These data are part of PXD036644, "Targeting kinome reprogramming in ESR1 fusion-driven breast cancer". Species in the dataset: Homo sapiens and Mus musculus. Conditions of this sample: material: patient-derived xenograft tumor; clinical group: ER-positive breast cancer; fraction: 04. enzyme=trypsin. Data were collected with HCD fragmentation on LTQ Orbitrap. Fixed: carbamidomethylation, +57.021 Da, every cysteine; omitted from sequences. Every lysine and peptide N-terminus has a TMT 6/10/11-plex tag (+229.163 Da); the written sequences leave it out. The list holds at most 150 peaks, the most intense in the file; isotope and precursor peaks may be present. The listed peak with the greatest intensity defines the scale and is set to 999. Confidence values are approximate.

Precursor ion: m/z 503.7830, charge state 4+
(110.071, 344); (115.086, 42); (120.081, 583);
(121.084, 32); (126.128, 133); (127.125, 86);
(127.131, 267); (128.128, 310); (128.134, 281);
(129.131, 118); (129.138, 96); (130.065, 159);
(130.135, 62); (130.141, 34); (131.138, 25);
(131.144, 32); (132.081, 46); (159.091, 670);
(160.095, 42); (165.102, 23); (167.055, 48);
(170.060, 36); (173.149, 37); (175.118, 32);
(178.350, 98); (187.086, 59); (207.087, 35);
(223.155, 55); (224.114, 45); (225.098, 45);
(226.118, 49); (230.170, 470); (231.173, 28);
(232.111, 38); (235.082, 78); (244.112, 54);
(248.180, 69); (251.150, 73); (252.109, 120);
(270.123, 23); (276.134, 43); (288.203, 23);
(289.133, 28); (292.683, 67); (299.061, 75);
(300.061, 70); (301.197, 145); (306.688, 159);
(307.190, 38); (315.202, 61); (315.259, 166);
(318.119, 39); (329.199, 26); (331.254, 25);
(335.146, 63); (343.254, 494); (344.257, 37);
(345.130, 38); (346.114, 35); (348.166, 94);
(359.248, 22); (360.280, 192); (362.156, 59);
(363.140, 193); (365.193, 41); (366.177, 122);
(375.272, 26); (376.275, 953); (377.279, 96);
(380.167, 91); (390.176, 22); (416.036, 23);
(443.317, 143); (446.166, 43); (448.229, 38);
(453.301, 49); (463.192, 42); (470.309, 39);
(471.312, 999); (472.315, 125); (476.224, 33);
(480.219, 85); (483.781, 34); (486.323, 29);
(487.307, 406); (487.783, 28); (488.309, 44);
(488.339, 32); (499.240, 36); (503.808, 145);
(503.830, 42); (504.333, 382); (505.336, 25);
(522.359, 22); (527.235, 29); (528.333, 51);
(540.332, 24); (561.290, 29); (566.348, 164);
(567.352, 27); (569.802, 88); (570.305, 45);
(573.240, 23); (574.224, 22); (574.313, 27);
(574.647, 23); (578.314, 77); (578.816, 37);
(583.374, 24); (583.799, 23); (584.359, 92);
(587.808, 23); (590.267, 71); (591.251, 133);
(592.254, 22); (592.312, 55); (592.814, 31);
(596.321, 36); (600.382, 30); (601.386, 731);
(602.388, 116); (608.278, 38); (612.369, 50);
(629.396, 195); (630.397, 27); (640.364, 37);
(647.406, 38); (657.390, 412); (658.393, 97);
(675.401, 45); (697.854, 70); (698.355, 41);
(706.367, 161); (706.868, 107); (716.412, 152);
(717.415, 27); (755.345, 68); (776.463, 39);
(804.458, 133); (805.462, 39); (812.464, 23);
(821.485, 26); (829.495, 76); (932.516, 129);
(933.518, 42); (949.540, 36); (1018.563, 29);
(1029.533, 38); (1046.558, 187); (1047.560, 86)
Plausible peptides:
1) LQWFQNHLDPQK | 99%
Mods: only the fixed ones | Molecular formula: C88[13C]8H144N22[15N]2O23 | Intensity explained: 73% | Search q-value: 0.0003 | Organism: Homo sapiens | Residues the ladder does not order: P10-Q11
Peak assignments: [(376.28, "y1 +K"), (601.39, "y3 +PQ"), (301.20, "y3++"), (716.41, "y4 +D"), (829.50, "y5 +L"), (483.78, "y6++ +H"), (343.25, "b1 +L"), (471.31, "b2 +Q"), (657.39, "b3 +W"), (804.46, "b4 +F"), (932.52, "b5 +Q"), (1046.56, "b6 +N"), (592.31, "b7++ +H"), (706.37, "b9++ +LD"), (359.25, "y1-NH3"), (486.32, "y2-H2O"), (487.31, "y2-NH3"), (583.37, "y3-H2O"), (584.36, "y3-NH3"), (292.68, "y3-NH3++"), (812.46, "y5-NH3"), (596.32, "y8-NH3++"), (453.30, "b2-H2O"), (640.36, "b3-NH3"), (1029.53, "b6-NH3"), (583.80, "b7-NH3++"), (697.85, "b9-NH3++"), (315.26, "a1"), (443.32, "a2"), (629.40, "a3"), (776.46, "a4"), (1018.56, "a6"), (223.16, "int(HL-CO)"), (224.11, "int(NH-CO)"), (226.12, "int(PQ)"), (251.15, "int(HL)"), (252.11, "int(NH)"), (276.13, "int(FQ)"), (365.19, "int(NHL)"), (366.18, "int(HLD)"), (380.17, "int(QNH)"), (390.18, "int(FQN)"), (480.22, "int(NHLD)"), (527.24, "int(FQNH)"), (590.27, "int(QWFQ)"), (110.07, "imm(H)"), (120.08, "imm(F)"), (159.09, "imm(W)"), (230.17, "tag ion"), (126.13, "reporter ion"), (127.13, "reporter ion"), (127.13, "reporter ion"), (128.13, "reporter ion"), (128.13, "reporter ion"), (129.13, "reporter ion"), (129.14, "reporter ion"), (130.14, "reporter ion"), (130.14, "reporter ion"), (131.14, "reporter ion"), (131.14, "reporter ion"), (121.08, "imm(F) 13C"), (160.10, "imm(W) 13C"), (231.17, "tag ion 13C"), (344.26, "b1 13C"), (377.28, "y1 13C"), (472.32, "b2 13C"), (488.31, "y2-NH3 13C"), (592.81, "b7++ 13C"), (602.39, "y3 13C"), (630.40, "a3 13C"), (658.39, "b3 13C"), (698.36, "b9-NH3++ 13C"), (706.87, "b9++ 13C"), (717.42, "y4 13C"), (805.46, "b4 13C"), (933.52, "b5 13C"), (1047.56, "b6 13C")]